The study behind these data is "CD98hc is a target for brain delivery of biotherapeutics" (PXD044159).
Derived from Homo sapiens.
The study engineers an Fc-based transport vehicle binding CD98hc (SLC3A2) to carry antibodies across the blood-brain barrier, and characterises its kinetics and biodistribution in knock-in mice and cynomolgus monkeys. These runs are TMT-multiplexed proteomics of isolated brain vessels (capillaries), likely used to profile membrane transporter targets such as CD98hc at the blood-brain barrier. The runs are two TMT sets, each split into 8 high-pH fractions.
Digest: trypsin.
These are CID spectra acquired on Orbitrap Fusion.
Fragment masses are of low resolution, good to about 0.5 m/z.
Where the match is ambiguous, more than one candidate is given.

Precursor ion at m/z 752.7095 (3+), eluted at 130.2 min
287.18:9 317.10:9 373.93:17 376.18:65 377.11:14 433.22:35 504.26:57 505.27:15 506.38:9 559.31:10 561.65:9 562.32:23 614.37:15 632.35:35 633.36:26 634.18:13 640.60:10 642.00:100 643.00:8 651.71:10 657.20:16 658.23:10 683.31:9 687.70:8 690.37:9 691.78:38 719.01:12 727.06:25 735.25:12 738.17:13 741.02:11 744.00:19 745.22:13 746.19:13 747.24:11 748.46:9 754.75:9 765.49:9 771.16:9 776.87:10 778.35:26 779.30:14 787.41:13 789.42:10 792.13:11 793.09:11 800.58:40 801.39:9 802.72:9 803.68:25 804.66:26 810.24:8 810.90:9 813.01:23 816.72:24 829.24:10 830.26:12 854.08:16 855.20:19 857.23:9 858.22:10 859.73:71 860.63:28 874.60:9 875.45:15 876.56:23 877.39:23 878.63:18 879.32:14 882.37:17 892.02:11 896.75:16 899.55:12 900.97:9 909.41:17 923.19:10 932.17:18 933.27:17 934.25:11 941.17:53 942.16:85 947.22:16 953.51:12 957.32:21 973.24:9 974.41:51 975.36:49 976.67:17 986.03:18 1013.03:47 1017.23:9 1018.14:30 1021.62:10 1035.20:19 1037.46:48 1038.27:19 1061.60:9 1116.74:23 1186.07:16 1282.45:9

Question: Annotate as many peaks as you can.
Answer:
376.18 y1
504.26 y2
632.35 y3
874.60 y5
642.00 y8^2
727.06 y10^2
800.58 y11^2
942.16 y14^2
657.20 b7
974.41 b10
813.01 b15^2
941.17 b17^2
614.37 y3-18
691.78 b13^2 or y9^2
377.11 y1 13C
505.27 y2 13C

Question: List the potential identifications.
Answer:
#1 TNASPGEFAVC[Carbamidomethyl]FTELQQK[TMT6plex], very strong

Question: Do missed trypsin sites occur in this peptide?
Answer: Missed sites: 0.

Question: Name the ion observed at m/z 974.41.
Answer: The peak at m/z 974.41 is assigned to b10, which represents the first 10 residues (TNASPGEFAV), charge 1+.

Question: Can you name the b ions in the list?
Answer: b7, b10, b15 and b17.

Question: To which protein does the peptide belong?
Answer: 2'-5'-oligoadenylate synthase 2 (OAS2, P29728), residues 170 to 187.